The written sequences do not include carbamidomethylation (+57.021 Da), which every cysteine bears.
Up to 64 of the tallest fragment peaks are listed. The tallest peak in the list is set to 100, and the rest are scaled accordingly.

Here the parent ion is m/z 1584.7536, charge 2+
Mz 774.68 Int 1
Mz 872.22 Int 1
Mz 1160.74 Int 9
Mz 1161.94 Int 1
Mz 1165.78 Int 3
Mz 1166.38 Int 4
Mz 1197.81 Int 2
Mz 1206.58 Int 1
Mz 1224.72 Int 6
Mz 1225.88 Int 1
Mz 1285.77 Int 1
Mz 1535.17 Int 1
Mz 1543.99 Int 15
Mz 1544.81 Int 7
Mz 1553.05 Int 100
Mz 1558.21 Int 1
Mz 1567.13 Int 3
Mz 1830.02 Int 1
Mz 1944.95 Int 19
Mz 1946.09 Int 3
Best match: (pyro)-QLYEEEIRELQSQISDTSVVLSM(ox)DNSR (0.60)
Observed mass: 3167.493 Da
Marked peaks: 1166.38 b20++, 1197.81 y21++, 1224.72 y11, 1225.88 y11 isotope, 1830.02 b15, 1944.95 b16, 1946.09 b16 isotope

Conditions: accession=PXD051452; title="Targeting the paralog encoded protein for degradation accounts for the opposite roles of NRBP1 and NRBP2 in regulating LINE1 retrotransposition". The sample material stems from Homo sapiens. The sample: strain: MCF-7; material: cells; extract: immunoprecipitate, in-gel trypsin digest. Digestion was done with trypsin. The fragment scans are low resolution (about ±0.5 m/z).